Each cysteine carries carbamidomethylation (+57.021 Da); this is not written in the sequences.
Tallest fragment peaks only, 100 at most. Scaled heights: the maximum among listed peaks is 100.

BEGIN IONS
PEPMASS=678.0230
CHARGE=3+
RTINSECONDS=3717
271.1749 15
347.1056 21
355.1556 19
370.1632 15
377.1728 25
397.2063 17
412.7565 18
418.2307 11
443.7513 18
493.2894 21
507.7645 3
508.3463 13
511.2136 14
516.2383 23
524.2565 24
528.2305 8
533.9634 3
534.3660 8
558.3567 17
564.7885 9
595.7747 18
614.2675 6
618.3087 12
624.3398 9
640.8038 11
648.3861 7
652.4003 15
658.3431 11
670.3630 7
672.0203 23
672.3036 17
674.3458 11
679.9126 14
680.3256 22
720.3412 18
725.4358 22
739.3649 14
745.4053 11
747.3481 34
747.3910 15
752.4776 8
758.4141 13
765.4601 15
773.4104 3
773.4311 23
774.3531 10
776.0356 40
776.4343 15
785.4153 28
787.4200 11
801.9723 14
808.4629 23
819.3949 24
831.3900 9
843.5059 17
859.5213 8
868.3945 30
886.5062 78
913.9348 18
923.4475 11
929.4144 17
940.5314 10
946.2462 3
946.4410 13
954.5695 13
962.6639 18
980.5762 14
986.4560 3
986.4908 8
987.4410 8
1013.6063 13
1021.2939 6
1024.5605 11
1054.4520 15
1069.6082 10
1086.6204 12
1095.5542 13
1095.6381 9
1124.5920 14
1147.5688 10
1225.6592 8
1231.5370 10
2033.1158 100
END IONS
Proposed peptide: SFDKPVVIVTQAEAEAAEK, high, 90%
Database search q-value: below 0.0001
Explained peaks: y4 at 418.2307; y6 at 618.3087; y7 at 747.3481; y9 at 946.4410; y10²⁺ at 524.2565; b6 at 674.3458; b7 at 773.4104; b8 at 886.5062; b8²⁺ at 443.7513; b9²⁺ at 493.2894; b10 at 1086.6204; y9-NH3 at 929.4144; y11-H2O²⁺ at 564.7885; b10-NH3 at 1069.6082; precursor-H2O³⁺ at 672.0203; internal-PVVIV at 508.3463

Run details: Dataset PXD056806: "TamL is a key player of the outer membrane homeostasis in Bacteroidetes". The material is from Flavobacterium johnsoniae. Experimental condition: medium: CYE medium. Proteolysis: trypsin. The spectra were recorded on timsTOF Pro.